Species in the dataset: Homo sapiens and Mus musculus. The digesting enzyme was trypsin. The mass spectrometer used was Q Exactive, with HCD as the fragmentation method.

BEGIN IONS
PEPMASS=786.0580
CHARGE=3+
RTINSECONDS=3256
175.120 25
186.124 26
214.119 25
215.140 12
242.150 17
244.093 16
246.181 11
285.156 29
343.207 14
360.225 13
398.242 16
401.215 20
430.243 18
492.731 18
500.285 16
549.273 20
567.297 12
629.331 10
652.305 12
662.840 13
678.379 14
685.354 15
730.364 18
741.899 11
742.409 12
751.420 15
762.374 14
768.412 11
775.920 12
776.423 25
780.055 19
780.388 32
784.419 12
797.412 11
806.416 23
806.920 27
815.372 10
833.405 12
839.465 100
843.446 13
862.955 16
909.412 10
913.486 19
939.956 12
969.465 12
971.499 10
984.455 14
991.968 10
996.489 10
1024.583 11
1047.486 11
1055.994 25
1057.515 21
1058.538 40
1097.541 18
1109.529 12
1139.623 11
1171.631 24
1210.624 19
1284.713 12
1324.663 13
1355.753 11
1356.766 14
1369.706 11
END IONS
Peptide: QDTGETIELTEDGKPLEVPER
Est. probability: 99%
Chemical formula: C99H162N26O40; Precursor error: +3.4 ppm; Bonds covered: 14 of 20; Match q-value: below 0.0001; From protein: Vesicular glutamate transporter 2 (SLC17A6, Q9P2U8); Position in protein: 35-55; Organism: Homo sapiens; Precursor neutral mass: 2355.152 Da
Annotated peaks: y1 +R = 175.120 | y3 +PE = 401.215 | y4 +V = 500.285 | y5 +E = 629.331 | y6 +L = 742.409 | y7 +P = 839.465 | y9 +GK = 1024.583 | y10 +D = 1139.623 | y12 +TE = 1369.706 | y12^2 = 685.354 | y13^2 +L = 741.899 | y14^2 +E = 806.416 | y15^2 +I = 862.955 | y16^2 +T = 913.486 | b2 +QD = 244.093 | y14-H2O^2 = 797.412 | b9-H2O = 969.465 | precursor-H2O^3 = 780.055 | precursor-NH3^3 = 780.388 | y14^2 M+1 = 806.920